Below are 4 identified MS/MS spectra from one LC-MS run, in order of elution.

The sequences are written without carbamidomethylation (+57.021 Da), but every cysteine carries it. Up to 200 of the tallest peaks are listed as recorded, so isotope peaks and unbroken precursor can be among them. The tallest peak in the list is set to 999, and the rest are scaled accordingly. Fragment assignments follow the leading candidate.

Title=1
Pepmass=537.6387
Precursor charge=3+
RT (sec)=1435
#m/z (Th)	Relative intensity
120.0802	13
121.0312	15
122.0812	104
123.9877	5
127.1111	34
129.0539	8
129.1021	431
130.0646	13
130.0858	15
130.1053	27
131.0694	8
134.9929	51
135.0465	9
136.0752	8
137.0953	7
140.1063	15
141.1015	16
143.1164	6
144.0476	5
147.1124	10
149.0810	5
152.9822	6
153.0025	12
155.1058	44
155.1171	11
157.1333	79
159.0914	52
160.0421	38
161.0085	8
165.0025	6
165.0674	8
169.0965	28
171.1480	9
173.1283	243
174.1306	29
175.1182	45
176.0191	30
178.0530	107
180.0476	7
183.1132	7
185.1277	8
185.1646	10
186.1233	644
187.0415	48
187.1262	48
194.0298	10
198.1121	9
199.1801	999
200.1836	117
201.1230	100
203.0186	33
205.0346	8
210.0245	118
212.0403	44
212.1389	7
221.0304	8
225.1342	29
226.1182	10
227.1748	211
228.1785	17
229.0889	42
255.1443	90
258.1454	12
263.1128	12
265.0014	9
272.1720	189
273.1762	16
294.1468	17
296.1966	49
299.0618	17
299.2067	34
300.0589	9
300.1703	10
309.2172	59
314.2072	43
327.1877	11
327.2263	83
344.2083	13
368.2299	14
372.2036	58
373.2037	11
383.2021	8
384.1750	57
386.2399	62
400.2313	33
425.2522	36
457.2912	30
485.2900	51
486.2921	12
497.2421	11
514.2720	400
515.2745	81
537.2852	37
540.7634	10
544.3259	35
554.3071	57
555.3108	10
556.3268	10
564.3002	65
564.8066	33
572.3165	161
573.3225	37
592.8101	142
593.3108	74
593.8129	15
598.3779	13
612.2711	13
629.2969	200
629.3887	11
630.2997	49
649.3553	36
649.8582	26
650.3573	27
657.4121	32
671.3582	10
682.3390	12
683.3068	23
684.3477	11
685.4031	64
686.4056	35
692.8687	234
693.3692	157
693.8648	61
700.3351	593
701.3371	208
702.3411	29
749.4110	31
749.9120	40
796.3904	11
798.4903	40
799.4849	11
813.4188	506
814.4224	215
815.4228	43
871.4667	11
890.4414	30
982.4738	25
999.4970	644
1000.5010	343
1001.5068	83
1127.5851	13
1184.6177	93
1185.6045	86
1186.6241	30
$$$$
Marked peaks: y1 175.1182; y2 272.1720; y3 400.2313; y4 514.2720; y5 629.2969; y6 700.3351; y7 813.4188; y8 999.4970; y9 1127.5851; y9^2 564.3002; y10 1184.6177; y10^2 592.8101; y11^2 649.3553; y12^2 692.8687; y13^2 749.4110; b2 227.1748; b3 314.2072; b7 798.4903; y2-NH3 255.1443; y3-NH3 383.2021; y4-NH3 497.2421; y5-NH3 612.2711; y6-NH3 683.3068; y7-NH3 796.3904; y8-NH3 982.4738; b3-H2O 296.1966; a2 199.1801; int. IA-CO 157.1333; int. IS-CO 173.1283; int. IS-H2O 183.1132; int. IA 185.1277; int. GK 186.1233; int. IS 201.1230; int. QP 226.1182; int. SIG 258.1454; int. IGK 299.2067; int. WI 300.1703; int. GKW 372.2036; int. SIGK 386.2399; immonium W 159.0914; int. IS-CO isotope 174.1306; int. GK isotope 187.1262; a2 isotope 200.1836; b2 isotope 228.1785; y2 isotope 273.1762; int. GKW isotope 373.2037; y4 isotope 515.2745; y9^2 isotope 564.8066; y10^2 isotope 593.3108; y10^2 2nd isotope 593.8129; y5 isotope 630.2997; y11^2 isotope 649.8582; y11^2 2nd isotope 650.3573; y12^2 isotope 693.3692; y12^2 2nd isotope 693.8648; y6 isotope 701.3371; y6 2nd isotope 702.3411; y13^2 isotope 749.9120; y7 isotope 814.4224; y7 2nd isotope 815.4228; y8 isotope 1000.5010; y8 2nd isotope 1001.5068
Rank 1: LISIGKWIADNQPR [almost certain]
Taxon: Mus musculus
Observed mass: 1609.894 Da

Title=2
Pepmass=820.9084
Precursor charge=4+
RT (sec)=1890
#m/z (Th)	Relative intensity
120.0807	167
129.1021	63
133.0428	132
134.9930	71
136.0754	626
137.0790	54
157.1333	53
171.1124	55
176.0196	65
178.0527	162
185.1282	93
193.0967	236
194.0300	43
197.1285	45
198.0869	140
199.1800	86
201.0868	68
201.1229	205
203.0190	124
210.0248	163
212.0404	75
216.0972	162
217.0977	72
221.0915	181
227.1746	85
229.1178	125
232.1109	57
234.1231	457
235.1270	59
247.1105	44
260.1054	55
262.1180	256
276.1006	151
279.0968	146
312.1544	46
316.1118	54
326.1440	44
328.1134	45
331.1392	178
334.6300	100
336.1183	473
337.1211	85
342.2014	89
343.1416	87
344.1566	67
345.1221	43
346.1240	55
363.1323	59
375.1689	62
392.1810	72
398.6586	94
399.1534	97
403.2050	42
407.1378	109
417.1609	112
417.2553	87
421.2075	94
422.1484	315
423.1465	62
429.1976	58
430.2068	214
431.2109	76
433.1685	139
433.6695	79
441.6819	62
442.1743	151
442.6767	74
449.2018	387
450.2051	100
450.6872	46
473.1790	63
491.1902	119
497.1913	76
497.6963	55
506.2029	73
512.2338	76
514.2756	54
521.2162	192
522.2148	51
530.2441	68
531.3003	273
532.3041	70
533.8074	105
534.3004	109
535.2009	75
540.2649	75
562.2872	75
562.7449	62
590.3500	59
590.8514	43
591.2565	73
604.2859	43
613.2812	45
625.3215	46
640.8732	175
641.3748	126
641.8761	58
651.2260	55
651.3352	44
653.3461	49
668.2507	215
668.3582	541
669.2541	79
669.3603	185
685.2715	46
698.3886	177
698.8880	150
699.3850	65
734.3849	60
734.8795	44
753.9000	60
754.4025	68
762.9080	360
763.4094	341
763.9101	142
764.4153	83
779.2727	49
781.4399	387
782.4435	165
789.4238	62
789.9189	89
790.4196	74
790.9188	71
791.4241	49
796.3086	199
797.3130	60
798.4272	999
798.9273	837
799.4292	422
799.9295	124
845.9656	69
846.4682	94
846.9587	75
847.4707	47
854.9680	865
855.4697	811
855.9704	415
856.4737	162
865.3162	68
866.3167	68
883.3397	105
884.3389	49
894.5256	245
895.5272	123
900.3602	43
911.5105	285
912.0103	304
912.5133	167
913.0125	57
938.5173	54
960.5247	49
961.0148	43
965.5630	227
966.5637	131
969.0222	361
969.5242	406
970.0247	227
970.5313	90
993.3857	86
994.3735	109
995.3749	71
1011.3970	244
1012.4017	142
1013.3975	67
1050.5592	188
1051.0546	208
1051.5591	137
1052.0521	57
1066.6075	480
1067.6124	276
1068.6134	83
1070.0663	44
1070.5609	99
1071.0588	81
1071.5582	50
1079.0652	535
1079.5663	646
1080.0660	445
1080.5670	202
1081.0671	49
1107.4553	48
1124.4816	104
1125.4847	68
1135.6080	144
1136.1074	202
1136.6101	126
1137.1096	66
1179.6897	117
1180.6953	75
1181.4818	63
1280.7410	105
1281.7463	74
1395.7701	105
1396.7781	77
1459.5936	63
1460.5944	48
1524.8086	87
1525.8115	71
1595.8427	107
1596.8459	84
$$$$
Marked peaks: y3 417.2553; y4 531.3003; y5 668.3582; y6 781.4399; y7 894.5256; y8 965.5630; y9 1066.6075; y9^2 533.8074; y10 1179.6897; y10^2 590.3500; y11 1280.7410; y11^2 640.8732; y12 1395.7701; y12^2 698.3886; y13 1524.8086; y13^2 762.9080; y14 1595.8427; y14^2 798.4272; y15^2 854.9680; y16^2 911.5105; y17^2 969.0222; y18^2 1050.5592; y19^2 1079.0652; y20^2 1135.6080; b2 262.1180; b3 422.1484; b4 521.2162; b5 668.2507; b6 796.3086; b7 883.3397; b8 1011.3970; b9 1124.4816; b12 1459.5936; y1-H2O 129.1021; y4-NH3 514.2756; y5-NH3 651.3352; y13-H2O^2 753.9000; y14-H2O^2 789.4238; y14-NH3^2 789.9189; y15-H2O^2 845.9656; y19-H2O^2 1070.0663; y19-NH3^2 1070.5609; b5-NH3 651.2260; b8-H2O 993.3857; b8-NH3 994.3735; b9-NH3 1107.4553; a2 234.1231; int. LA-CO 157.1333; int. IG 171.1124; int. LA 185.1282; int. GY-CO 193.0967; int. QS-H2O 198.0869; int. IL-CO 199.1800; int. AE 201.0868; int. DI-CO 201.1229; int. QS 216.0972; int. GY 221.0915; int. IL 227.1746; int. DI 229.1178; int. CV-CO 232.1109; int. VM(ox) 247.1105; int. CV 260.1054; int. M(ox)Q 276.1006; int. YD 279.0968; int. AED 316.1118; int. QSQ-H2O 326.1440; int. EDT-H2O 328.1134; int. GYD 336.1183; int. DIL 342.2014; int. QSQ 344.1566; int. M(ox)QS-H2O 345.1221; int. EDT 346.1240; int. M(ox)QS 363.1323; int. VM(ox)Q 375.1689; int. YDI 392.1810; int. CVM(ox) 407.1378; int. AEDT 417.1609; int. LAED 429.1976; int. DTIT 431.2109; int. IGYD 449.2018; int. M(ox)QSQ 491.1902; int. CVM(ox)Q 535.2009; immonium F 120.0807; immonium C(cam) 133.0428; immonium Y 136.0754; immonium Y isotope 137.0790; a2 isotope 235.1270; int. GYD isotope 337.1211; int. IGYD isotope 450.2051; b4 isotope 522.2148; y4 isotope 532.3041; y10^2 isotope 590.8514; y11^2 isotope 641.3748; y11^2 2nd isotope 641.8761; b5 isotope 669.2541; y5 isotope 669.3603; y12^2 isotope 698.8880; y12^2 2nd isotope 699.3850; y13-H2O^2 isotope 754.4025; y13^2 isotope 763.4094; y13^2 2nd isotope 763.9101; y13^2 3rd isotope 764.4153; y6 isotope 782.4435; y14-NH3^2 isotope 790.4196; y14-NH3^2 2nd isotope 790.9188; y14-NH3^2 3rd isotope 791.4241; b6 isotope 797.3130; y14^2 isotope 798.9273; y14^2 2nd isotope 799.4292; y14^2 3rd isotope 799.9295; y15-H2O^2 isotope 846.4682; y15^2 isotope 855.4697; y15^2 2nd isotope 855.9704; y15^2 3rd isotope 856.4737; b7 isotope 884.3389; y7 isotope 895.5272; y16^2 isotope 912.0103; y16^2 2nd isotope 912.5133; y16^2 3rd isotope 913.0125; y8 isotope 966.5637; y17^2 isotope 969.5242; y17^2 2nd isotope 970.0247; y17^2 3rd isotope 970.5313; b8-NH3 isotope 995.3749; b8 isotope 1012.4017; b8 2nd isotope 1013.3975; y18^2 isotope 1051.0546; y18^2 2nd isotope 1051.5591; y18^2 3rd isotope 1052.0521; y9 isotope 1067.6124; y9 2nd isotope 1068.6134; y19-NH3^2 isotope 1071.0588; y19-NH3^2 2nd isotope 1071.5582; y19^2 isotope 1079.5663; y19^2 2nd isotope 1080.0660; y19^2 3rd isotope 1080.5670; b9 isotope 1125.4847; y20^2 isotope 1136.1074; y20^2 2nd isotope 1136.6101; y20^2 3rd isotope 1137.1096; y10 isotope 1180.6953; y11 isotope 1281.7463; y12 isotope 1396.7781; b12 isotope 1460.5944; y13 isotope 1525.8115; y14 isotope 1596.8459
Rank 1: NFCVM(ox)QSQIGYDILAEDTITALLHNNRK [almost certain]
Taxon: Mus musculus
Observed mass: 3279.604 Da

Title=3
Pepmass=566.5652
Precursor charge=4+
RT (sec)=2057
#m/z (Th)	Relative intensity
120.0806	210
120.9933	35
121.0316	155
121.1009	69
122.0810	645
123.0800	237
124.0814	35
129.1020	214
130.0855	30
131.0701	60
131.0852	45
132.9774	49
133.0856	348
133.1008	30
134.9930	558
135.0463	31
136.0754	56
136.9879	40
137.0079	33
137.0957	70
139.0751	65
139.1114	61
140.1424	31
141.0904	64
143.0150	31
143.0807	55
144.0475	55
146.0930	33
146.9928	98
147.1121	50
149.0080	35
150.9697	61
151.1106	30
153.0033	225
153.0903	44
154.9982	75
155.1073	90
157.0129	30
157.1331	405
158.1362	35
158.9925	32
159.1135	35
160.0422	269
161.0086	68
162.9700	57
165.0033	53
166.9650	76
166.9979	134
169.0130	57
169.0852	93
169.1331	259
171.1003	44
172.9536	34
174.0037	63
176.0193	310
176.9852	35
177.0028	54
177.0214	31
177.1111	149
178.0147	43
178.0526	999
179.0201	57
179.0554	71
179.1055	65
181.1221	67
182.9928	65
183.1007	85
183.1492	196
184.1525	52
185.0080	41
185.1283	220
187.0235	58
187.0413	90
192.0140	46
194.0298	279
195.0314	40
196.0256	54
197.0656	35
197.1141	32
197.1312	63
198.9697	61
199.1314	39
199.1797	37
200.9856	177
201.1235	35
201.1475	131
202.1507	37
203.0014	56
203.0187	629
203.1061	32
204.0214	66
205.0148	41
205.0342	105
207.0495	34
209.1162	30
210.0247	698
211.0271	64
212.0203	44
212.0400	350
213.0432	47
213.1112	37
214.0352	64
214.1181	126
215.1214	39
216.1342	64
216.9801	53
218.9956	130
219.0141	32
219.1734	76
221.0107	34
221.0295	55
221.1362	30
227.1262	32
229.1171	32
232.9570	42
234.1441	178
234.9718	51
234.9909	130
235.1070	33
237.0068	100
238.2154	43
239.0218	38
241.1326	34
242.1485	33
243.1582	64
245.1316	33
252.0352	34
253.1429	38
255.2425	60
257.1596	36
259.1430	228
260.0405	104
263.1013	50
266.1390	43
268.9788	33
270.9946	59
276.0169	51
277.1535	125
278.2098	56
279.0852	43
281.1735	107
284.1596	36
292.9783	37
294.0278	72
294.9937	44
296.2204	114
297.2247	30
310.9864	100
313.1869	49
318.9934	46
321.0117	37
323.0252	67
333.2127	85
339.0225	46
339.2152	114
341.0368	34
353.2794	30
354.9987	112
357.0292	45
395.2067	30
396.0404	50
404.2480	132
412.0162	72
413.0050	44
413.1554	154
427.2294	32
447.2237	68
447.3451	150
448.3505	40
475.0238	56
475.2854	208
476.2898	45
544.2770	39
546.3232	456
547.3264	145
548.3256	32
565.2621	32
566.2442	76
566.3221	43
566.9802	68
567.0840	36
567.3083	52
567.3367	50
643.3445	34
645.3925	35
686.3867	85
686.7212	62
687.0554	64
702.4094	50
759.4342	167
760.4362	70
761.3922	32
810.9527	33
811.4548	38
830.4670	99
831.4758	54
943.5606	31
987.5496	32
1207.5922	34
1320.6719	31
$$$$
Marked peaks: y1 147.1121; y2 234.1441; y3 333.2127; y4 404.2480; y5 475.2854; y6 546.3232; y7 645.3925; y8 702.4094; y9 759.4342; y10 830.4670; y11 943.5606; y17^2 810.9527; b2 185.1283; b4 447.2237; b5 544.2770; b6 643.3445; b11 1207.5922; b12 1320.6719; y1-H2O 129.1020; y1-NH3 130.0855; y2-H2O 216.1342; a2 157.1331; immonium F 120.0806; a2 isotope 158.1362; y5 isotope 476.2898; y6 isotope 547.3264; y6 2nd isotope 548.3256; y9 isotope 760.4362; y17^2 isotope 811.4548; y10 isotope 831.4758
Rank 1: ALFDPVSFSKDLLAGGVAAAVSK [almost certain]
Taxon: Mus musculus
Observed mass: 2262.232 Da

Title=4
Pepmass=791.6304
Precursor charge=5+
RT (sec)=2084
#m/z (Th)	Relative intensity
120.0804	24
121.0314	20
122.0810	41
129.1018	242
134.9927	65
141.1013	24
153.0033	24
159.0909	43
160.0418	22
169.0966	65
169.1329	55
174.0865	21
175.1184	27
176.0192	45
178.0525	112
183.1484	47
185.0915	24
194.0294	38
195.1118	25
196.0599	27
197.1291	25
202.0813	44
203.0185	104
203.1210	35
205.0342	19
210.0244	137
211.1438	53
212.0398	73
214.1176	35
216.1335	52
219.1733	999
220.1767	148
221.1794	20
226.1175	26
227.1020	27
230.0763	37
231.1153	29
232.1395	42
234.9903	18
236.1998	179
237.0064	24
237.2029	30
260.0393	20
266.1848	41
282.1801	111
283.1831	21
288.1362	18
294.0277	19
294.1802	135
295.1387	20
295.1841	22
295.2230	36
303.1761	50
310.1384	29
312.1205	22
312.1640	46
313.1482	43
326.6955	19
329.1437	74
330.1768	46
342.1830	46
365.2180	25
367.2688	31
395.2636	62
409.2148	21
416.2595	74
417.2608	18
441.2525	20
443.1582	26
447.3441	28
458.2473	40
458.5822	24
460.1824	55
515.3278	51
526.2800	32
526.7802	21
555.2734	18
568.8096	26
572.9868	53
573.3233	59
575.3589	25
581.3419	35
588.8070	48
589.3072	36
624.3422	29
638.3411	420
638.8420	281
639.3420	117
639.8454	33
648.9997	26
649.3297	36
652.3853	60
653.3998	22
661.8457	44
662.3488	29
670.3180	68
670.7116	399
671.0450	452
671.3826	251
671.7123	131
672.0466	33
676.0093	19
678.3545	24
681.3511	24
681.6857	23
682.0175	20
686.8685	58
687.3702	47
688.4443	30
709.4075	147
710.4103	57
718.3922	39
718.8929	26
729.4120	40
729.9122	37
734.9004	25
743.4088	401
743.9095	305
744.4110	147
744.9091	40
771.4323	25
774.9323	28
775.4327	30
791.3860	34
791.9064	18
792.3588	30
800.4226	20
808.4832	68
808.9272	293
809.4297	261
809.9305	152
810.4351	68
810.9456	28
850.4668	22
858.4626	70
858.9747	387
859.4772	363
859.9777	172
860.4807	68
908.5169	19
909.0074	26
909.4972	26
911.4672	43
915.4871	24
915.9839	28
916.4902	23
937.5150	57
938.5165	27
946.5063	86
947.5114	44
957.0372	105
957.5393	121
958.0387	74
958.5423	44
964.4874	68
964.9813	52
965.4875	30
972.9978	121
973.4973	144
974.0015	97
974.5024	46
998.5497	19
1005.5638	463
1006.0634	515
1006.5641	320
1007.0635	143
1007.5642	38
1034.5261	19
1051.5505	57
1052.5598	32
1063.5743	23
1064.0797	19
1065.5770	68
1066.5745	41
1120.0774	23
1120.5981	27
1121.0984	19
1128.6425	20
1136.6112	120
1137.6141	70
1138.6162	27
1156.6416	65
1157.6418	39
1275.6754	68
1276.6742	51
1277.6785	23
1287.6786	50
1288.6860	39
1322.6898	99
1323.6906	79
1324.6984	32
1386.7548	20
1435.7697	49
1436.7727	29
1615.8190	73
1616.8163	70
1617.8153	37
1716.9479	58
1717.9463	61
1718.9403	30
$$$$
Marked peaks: y1 175.1184; y2 232.1395; y3 303.1761; y4 416.2595; y5 515.3278; y6 652.3853; y6^2 326.6955; y7 709.4075; y8 808.4832; y9 937.5150; y10 1065.5770; y11 1136.6112; y11^2 568.8096; y12 1322.6898; y12^2 661.8457; y13 1435.7697; y13^2 718.3922; y14^2 774.9323; y16 1716.9479; y16^2 858.9747; y16^3 572.9868; y17^2 908.5169; y18^2 957.0372; y19^2 1005.5638; y19^3 670.7116; b2 202.0813; b3 330.1768; b4^2 214.1176; b9 911.4672; b12^2 588.8070; b13 1275.6754; b13^2 638.3411; b14^2 686.8685; b14^3 458.2473; b15^2 743.4088; b16^2 808.9272; b17^2 858.4626; b18^2 915.4871; b19^2 972.9978; b19^3 648.9997; b20^3 681.3511; y16-NH3^2 850.4668; b3-H2O 312.1640; b3-NH3 313.1482; b4-H2O 409.2148; b14-NH3^2 678.3545; b15-NH3^2 734.9004; b16-NH3^2 800.4226; b19-NH3^2 964.4874; a2 174.0865; int. PA-CO 141.1013; int. PA 169.0966; int. VP-CO 169.1329; int. PI-CO 183.1484; int. PP 195.1118; int. VP 197.1291; int. MV-CO 203.1210; int. PI 211.1438; int. SK 216.1335; int. PE 227.1020; int. ND 230.0763; int. MV 231.1153; int. PAL 282.1801; int. PPV 294.1802; int. DPP 310.1384; int. VND 329.1437; int. PIM 342.1830; int. PPAV 365.2180; int. PALL 395.2636; int. VPIM 441.2525; int. MVND 460.1824; int. PALLW 581.3419; int. PIMVND 670.3180; immonium W 159.0909; int. PAL isotope 283.1831; int. PPV isotope 295.1841; y4 isotope 417.2608; b14^3 isotope 458.5822; y16^3 isotope 573.3233; b12^2 isotope 589.3072; b13^2 isotope 638.8420; b13^2 2nd isotope 639.3420; b13^2 3rd isotope 639.8454; b19^3 isotope 649.3297; y12^2 isotope 662.3488; y19^3 isotope 671.0450; y19^3 2nd isotope 671.3826; y19^3 3rd isotope 671.7123; b20^3 isotope 681.6857; b20^3 2nd isotope 682.0175; b14^2 isotope 687.3702; y7 isotope 710.4103; y13^2 isotope 718.8929; b15^2 isotope 743.9095; b15^2 2nd isotope 744.4110; b15^2 3rd isotope 744.9091; y14^2 isotope 775.4327; b16^2 isotope 809.4297; b16^2 2nd isotope 809.9305; b16^2 3rd isotope 810.4351; y16^2 isotope 859.4772; y16^2 2nd isotope 859.9777; y16^2 3rd isotope 860.4807; b18^2 isotope 915.9839; b18^2 2nd isotope 916.4902; y9 isotope 938.5165; y18^2 isotope 957.5393; y18^2 2nd isotope 958.0387; y18^2 3rd isotope 958.5423; b19-NH3^2 isotope 964.9813; b19-NH3^2 2nd isotope 965.4875; b19^2 isotope 973.4973; b19^2 2nd isotope 974.0015; b19^2 3rd isotope 974.5024; y19^2 isotope 1006.0634; y19^2 2nd isotope 1006.5641; y19^2 3rd isotope 1007.0635; y10 isotope 1066.5745; y11 isotope 1137.6141; y11 2nd isotope 1138.6162; b13 isotope 1276.6742; b13 2nd isotope 1277.6785; y12 isotope 1323.6906; y12 2nd isotope 1324.6984; y13 isotope 1436.7727; y16 isotope 1717.9463; y16 2nd isotope 1718.9403
Rank 1: NSKPEAGARPPAVPIMVNDPPVPALLWAQEVGHVLAGR [almost certain]
Taxon: Mus musculus
Observed mass: 3953.116 Da

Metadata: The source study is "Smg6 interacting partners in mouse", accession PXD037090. The sample under study is from Mus musculus. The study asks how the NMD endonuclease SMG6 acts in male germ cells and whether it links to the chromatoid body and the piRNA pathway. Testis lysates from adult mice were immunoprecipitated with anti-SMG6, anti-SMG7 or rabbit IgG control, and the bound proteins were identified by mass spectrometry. Enzyme used for proteolysis: trypsin. Setup: LTQ Orbitrap Elite, HCD.